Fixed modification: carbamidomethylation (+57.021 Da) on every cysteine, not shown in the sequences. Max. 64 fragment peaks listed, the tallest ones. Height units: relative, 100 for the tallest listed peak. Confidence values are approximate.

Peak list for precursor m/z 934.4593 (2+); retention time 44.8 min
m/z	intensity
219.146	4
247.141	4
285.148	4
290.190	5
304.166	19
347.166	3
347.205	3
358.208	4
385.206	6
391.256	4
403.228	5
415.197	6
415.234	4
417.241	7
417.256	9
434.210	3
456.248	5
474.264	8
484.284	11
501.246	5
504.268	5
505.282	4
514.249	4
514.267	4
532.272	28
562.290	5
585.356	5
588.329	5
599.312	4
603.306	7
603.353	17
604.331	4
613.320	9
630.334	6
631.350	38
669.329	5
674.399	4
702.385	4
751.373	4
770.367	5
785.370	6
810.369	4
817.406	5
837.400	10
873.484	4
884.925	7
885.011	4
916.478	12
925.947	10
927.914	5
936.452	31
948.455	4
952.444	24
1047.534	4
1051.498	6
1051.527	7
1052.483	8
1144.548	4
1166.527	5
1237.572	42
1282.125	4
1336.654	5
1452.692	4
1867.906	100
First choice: VFGLDVADVDSFEAVER
Confidence in the match: secure, 99%
PTMs: none
Chemical formula: C83H126N20O29
Calculated monoisotopic mass: 1866.9000 Da
Error: +2.2 ppm
Protein match: tRNA-dihydrouridine(20/20a) synthase (dusA, A0A0H3C7X0)
Observed mass: 1866.904 Da
Order not fixed by the main ion series: S11-F12, V15-R17
Fragment annotation:
219.146	4	a2
247.141	4	b2
285.148	4	?
290.190	5	?
304.166	19	b3
347.166	3	?
347.205	3	?
358.208	4	?
385.206	6	internal GLDV
391.256	4	?
403.228	5	y3
415.197	6	?
415.234	4	?
417.241	7	?
417.256	9	b4
434.210	3	?
456.248	5	y4-H2O
474.264	8	y4
484.284	11	?
501.246	5	?
504.268	5	?
505.282	4	?
514.249	4	?
514.267	4	b5-H2O
532.272	28	b5
562.290	5	?
585.356	5	?
588.329	5	?
599.312	4	?
603.306	7	y5
603.353	17	a6
604.331	4	?
613.320	9	?
630.334	6	?
631.350	38	b6
669.329	5	?
674.399	4	?
702.385	4	b7
751.373	4	?
770.367	5	?
785.370	6	?
810.369	4	?
817.406	5	b8
837.400	10	y7
873.484	4	?
884.925	7	y16++
885.011	4	?
916.478	12	b9
925.947	10	prec-NH3++
927.914	5	?
936.452	31	?
948.455	4	?
952.444	24	y8
1047.534	4	?
1051.498	6	y9
1051.527	7	?
1052.483	8	?
1144.548	4	?
1166.527	5	y10
1237.572	42	y11
1282.125	4	?
1336.654	5	y12
1452.692	4	?
1867.906	100	prec

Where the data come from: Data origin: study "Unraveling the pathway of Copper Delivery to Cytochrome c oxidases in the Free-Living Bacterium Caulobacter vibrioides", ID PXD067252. The sample is from Caulobacter vibrioides NA1000. For digestion, trypsin was used. Analysis was carried out on timsTOF Pro.